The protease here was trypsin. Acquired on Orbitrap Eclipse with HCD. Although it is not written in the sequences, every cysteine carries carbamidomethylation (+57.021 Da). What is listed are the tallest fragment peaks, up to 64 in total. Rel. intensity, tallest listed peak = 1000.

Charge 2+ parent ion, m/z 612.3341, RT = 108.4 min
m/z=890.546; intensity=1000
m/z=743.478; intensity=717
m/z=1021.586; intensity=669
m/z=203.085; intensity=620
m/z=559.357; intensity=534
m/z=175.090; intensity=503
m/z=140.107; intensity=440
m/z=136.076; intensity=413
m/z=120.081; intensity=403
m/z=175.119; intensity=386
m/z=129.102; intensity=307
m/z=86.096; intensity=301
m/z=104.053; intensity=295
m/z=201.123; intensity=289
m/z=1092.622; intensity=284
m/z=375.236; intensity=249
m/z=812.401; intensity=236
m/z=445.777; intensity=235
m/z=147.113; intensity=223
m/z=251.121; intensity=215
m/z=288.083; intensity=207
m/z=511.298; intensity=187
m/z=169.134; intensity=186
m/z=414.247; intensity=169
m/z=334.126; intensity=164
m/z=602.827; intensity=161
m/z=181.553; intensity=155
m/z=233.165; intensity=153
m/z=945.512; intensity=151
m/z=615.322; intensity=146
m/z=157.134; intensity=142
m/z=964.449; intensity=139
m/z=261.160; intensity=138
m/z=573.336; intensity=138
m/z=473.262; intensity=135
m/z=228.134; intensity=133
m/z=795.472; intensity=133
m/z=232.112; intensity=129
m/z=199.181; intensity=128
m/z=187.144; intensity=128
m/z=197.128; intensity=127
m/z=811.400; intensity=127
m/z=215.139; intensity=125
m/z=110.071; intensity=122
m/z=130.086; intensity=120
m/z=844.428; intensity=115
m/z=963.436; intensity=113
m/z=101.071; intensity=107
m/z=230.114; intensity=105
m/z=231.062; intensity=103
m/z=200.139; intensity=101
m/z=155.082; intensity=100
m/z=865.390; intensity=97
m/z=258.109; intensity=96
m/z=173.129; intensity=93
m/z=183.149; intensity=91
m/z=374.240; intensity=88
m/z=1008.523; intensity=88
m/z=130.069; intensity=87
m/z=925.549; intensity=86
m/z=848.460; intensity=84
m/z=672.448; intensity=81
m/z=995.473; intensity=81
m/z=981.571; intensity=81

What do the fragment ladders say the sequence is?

The uncharged mass of the precursor at m/z 612.3341 (2+) is 1222.654 Da.

y series, C-terminal residue first, counted from water plus a proton (19.018):
y1 175.119: +156.101 = R
y3 375.236: +200.117 = possibly L/I + S, or T + V (order not shown)
y 559.357: +184.121 = possibly A + L/I (order not shown)
y 743.478: +184.121 = possibly A + L/I (order not shown)
y 890.546: +147.068 = F
y 1021.586: +131.040 = M
y 1092.622: +71.036 = A
From: last y ion; to: whole peptide (MH+); difference: 131.04 = M

The b ladder begins at 1.007 (a proton) and is read from the N-terminus:
b2 203.085: +202.078 = possibly A + M, or D + S, or T + T (order not shown)
b3 334.126: +131.041 = M

Putting the steps together: MAMF[184.121][184.121][200.117]R. This is not a full sequence.

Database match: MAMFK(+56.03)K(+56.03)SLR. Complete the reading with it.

K(+56.03) accounts for the 184.121 gap (calc. 184.121).
K(+56.03) accounts for the 184.121 gap (calc. 184.121).
SL accounts for the 200.117 gap (calc. 200.116).
The whole peptide comes to 1222.657 Da, against 1222.654 measured.

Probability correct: 90%
Identified fragments: y1 (175.119); y3 (375.236); y4 (559.357); y5 (743.478); y6 (890.546); y6++ (445.777); y7 (1021.586); y7++ (511.298); y8 (1092.622); b2 (203.085); b3 (334.126); a2 (175.090); SL-CO internal (173.129); SL internal (201.123); imm(L/I) (86.096); imm(M) (104.053); imm(F) (120.081)